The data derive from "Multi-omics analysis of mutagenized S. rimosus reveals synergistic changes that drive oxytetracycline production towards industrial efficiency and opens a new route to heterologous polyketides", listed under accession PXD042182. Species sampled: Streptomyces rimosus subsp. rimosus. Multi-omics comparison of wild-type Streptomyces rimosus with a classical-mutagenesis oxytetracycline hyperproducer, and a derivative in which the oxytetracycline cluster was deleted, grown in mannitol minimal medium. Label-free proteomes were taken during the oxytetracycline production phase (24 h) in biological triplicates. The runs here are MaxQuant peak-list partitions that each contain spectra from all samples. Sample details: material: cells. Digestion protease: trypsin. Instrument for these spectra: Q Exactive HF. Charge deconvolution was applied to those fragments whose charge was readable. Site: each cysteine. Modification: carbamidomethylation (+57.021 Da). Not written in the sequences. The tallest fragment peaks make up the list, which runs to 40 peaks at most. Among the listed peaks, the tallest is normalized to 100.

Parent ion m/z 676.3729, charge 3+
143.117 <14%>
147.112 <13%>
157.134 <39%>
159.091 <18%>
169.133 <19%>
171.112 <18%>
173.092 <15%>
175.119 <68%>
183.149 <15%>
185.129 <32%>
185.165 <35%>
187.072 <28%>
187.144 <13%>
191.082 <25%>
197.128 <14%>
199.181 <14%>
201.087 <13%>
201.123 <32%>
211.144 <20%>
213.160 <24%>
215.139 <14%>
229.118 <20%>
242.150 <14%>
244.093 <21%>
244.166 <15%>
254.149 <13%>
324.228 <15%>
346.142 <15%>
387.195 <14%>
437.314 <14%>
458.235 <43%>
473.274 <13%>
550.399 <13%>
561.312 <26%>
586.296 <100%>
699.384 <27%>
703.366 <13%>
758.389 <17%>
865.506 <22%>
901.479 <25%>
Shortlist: {"ALSDSLLELLATTLGAAPDR": "highly likely"}
Modifications: none | Elemental formula: C88H151N23O31 | Share of listed intensity explained: 55% | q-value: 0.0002 | Species: Streptomyces rimosus | Neutral mass: 2026.097 Da | Order not shown by the fragments: A1-L2, S3-A11, G15-A16, P18-D19
Explained peaks: 586.296 [y(6)] | 175.119 [y(1)] | 458.235 [y(4)] | 157.134 [a(2)] | 201.123 [LS internal] | 185.129 [b(2)] | 699.384 [y(7)] | 901.479 [y(9)] | 171.112 [LG internal] | 244.166 [a(3)] | 173.092 [AT internal] | 387.195 [y(3)] | 215.139 [TL internal] | 143.117 [LG-CO internal] | 242.150 [LGA internal] | 197.128 [TL-H2O internal] | 187.144 [TL-CO internal] | 254.149 [b(3)-H2O]